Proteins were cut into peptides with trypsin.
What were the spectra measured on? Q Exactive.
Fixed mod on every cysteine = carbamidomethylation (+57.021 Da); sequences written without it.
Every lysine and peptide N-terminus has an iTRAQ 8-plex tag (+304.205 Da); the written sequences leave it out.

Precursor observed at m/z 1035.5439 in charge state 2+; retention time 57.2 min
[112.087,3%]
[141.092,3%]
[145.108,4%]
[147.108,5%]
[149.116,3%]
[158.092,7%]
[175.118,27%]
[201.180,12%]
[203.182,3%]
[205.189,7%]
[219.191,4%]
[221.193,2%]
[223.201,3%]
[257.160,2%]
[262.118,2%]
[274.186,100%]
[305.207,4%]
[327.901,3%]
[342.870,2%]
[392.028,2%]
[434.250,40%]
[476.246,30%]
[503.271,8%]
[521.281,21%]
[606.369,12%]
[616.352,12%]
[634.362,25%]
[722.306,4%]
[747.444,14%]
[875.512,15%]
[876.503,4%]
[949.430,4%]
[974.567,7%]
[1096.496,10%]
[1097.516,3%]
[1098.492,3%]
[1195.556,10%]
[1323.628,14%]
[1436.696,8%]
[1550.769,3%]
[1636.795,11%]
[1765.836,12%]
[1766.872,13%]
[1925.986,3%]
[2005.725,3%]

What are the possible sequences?
ESLIQVFNLMDSDVR
ID confidence: confident, 99%
Lower-ranked matches: none in contention

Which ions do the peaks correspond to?
274.186 (y2) | 434.250 (b1) | 476.246 (y4) | 175.118 (y1) | 634.362 (b3) | 521.281 (b2) | 875.512 (b5) | 747.444 (b4) | 1323.628 (y11) | 606.369 (a3) | 616.352 (b3-18) | 1636.795 (y14) | 1195.556 (y10) | 1096.496 (y9) | 1436.696 (y12) | 503.271 (b2-18) | 974.567 (b6) | 158.092 (y1-17) | 949.430 (y8) | 305.207 (whole tag) | 722.306 (y6) | 257.160 (y2-17) | 262.118 (int FN)

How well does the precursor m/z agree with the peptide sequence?
The calculated m/z is 1035.5458, so the error is -1.8 ppm.

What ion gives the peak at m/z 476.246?
The ion observed at m/z 476.246 is y4. It represents the last 4 residues (SDVR), charge 1+.

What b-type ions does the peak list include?
b1, b2, b3, b4, b5 and b6.